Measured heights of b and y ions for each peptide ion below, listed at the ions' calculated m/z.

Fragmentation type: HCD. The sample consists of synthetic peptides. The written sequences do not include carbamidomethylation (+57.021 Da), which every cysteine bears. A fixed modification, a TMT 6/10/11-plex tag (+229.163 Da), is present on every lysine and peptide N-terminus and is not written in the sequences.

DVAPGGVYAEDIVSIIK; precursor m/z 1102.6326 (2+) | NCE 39
345.197,899 <b1>
376.276,639 <y1>
444.266,989 <b2>
489.360,450 <y2>
515.303,999 <b3>
602.444,150 <y3>
669.377,100 <b5>
689.476,420 <y4>
726.398,240 <b6>
788.544,250 <y5>
825.467,380 <b7>
901.628,170 <y6>
988.530,130 <b8>
1016.655,110 <y7>
1216.735,110 <y9>
1303.637,270 <b11>
1379.798,110 <y10>
1515.789,80 <b13>
1689.962,210 <y14>

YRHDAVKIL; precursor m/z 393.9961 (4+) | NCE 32
132.102,80 <y1>
245.186,40 <y2>
267.812,30 <b4^3>
275.171,10 <b2^2>
291.491,20 <b5^3>
343.700,20 <b3^2>
401.214,380 <b4^2>
436.732,240 <b5^2>
443.599,999 <b7^3>
481.294,100 <b8^3>
486.267,90 <b6^2>
549.335,20 <b2>
602.444,30 <y3>
664.896,20 <b7^2>

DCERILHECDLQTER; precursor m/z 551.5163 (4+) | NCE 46
175.119,549 <y1>
304.162,130 <y2>
345.197,240 <b1>
385.204,40 <b7^3>
395.689,999 <b4^2>
405.209,370 <y3>
428.219,50 <b8^3>
452.231,340 <b5^2>
505.228,150 <b2>
508.773,829 <b6^2>
519.904,20 <b10^3>
533.268,360 <y4>
577.303,559 <b7^2>
634.270,190 <b3>
641.824,170 <b8^2>
646.352,340 <y5>
721.840,20 <b9^2>
761.379,170 <y6>
779.353,210 <b10^2>
790.372,90 <b4>
903.456,50 <b5>
921.409,100 <y7>
1016.540,120 <b6>
1050.452,20 <y8>

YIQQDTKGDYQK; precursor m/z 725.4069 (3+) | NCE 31
376.276,200 <y1>
393.234,200 <b1>
506.318,150 <b2>
598.856,100 <y6^2>
634.376,100 <b3>
649.379,999 <y7^2>
667.398,400 <y3>
668.387,300 <b7^2>
706.893,100 <y8^2>
754.411,599 <b9^2>
762.435,50 <b4>
770.922,150 <y9^2>
834.951,150 <y10^2>
835.943,100 <b10^2>
839.446,150 <y5>
877.462,350 <b5>
891.494,250 <y11^2>
899.972,100 <b11^2>

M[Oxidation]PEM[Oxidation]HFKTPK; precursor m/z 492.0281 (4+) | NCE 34
237.168,40 <y2^2>
287.692,10 <y3^2>
376.276,90 <y1>
377.206,200 <b1>
405.925,310 <y6^3>
444.201,130 <b5^2>
454.937,250 <y7^3>
464.579,90 <b7^3>
466.321,999 <y4^2>
473.328,539 <y2>
474.258,20 <b2>
498.261,70 <b8^3>
517.735,30 <b6^2>
530.302,70 <y9^3>
539.855,909 <y5^2>
574.376,90 <y3>
603.301,140 <b3>
608.384,270 <y6^2>
681.902,40 <y7^2>
750.336,50 <b4>

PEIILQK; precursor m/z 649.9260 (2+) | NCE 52
327.223,10 <b1>
376.276,150 <y1>
456.266,999 <b2>
504.334,80 <y2>
569.350,250 <b3>
617.418,50 <y3>
682.434,70 <b4>
730.502,20 <y4>
795.518,10 <b5>

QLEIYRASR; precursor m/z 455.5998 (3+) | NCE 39
175.119,320 <y1>
245.148,30 <y4^2>
262.151,100 <y2>
326.680,60 <y5^2>
333.188,330 <y3>
358.229,739 <b1>
383.222,599 <y6^2>
447.743,70 <y7^2>
471.313,619 <b2>
489.289,20 <y4>
504.285,220 <y8^2>
516.806,90 <b6^2>
552.324,30 <b7^2>
595.840,170 <b8^2>
600.355,999 <b3>
652.353,20 <y5>
713.440,190 <b4>
765.437,30 <y6>
876.503,20 <b5>
894.479,30 <y7>
1007.563,20 <y8>

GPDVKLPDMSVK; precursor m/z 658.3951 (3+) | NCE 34
287.192,140 <b1>
376.276,210 <y1>
453.252,40 <y6^2>
475.344,70 <y2>
478.302,270 <b5^2>
499.271,509 <b3>
534.845,470 <b6^2>
562.376,100 <y3>
583.371,40 <b7^2>
598.340,60 <b4>
640.884,999 <b8^2>
688.423,70 <y8^2>
693.417,509 <y4>
706.405,70 <b9^2>
737.957,490 <y9^2>
749.921,70 <b10^2>
799.455,80 <b11^2>
808.444,70 <y5>
843.997,100 <y11^2>
905.496,340 <y6>
1018.580,40 <y7>

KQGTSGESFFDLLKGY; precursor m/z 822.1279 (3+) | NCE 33
294.218,20 <b1^2>
358.247,30 <b2^2>
386.758,30 <b3^2>
437.282,90 <b4^2>
480.798,90 <b5^2>
509.308,70 <b6^2>
573.830,320 <b7^2>
587.428,40 <b1>
596.361,340 <y3>
617.346,360 <b8^2>
690.880,330 <b9^2>
709.445,250 <y4>
764.414,180 <b10^2>
772.508,20 <b3>
821.927,999 <b11^2>
878.470,280 <b12^2>
935.012,100 <b13^2>
937.556,210 <y6>
1084.624,160 <y7>
1146.652,60 <b7>
1231.692,60 <y8>
1233.684,30 <b8>
1318.724,70 <y9>

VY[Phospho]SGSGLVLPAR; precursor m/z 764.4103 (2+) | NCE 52
175.119,999 <y1>
246.156,80 <y2>
329.239,539 <b1>
343.209,380 <y3>
456.293,120 <y4>
555.361,40 <y5>
572.268,150 <b2>
659.300,70 <b3>
668.445,10 <y6>
716.322,90 <b4>
725.467,20 <y7>
803.354,50 <b5>
812.499,10 <y8>
860.375,190 <b6>
869.520,20 <y9>
956.552,10 <y10>
973.459,40 <b7>

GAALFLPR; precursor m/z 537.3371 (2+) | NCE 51
175.119,220 <y1>
272.172,170 <y2>
287.192,90 <b1>
358.229,360 <b2>
385.256,10 <y3>
429.266,999 <b3>
532.324,30 <y4>
542.350,599 <b4>
645.408,20 <y5>
689.418,90 <b5>
716.445,10 <y6>

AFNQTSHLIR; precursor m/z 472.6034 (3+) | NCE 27
175.119,290 <y1>
269.677,559 <y4^2>
288.203,260 <y2>
301.207,270 <b1>
313.193,320 <y5^2>
363.716,230 <y6^2>
401.287,559 <y3>
427.746,50 <y7^2>
448.276,579 <b2>
484.767,30 <y8^2>
508.262,280 <b7^2>
538.346,729 <y4>
558.301,40 <y9^2>
562.319,619 <b3>
564.804,150 <b8^2>
621.346,60 <b9^2>
625.378,999 <y5>
690.377,350 <b4>
726.426,420 <y6>
791.425,90 <b5>
854.484,30 <y7>
878.457,130 <b6>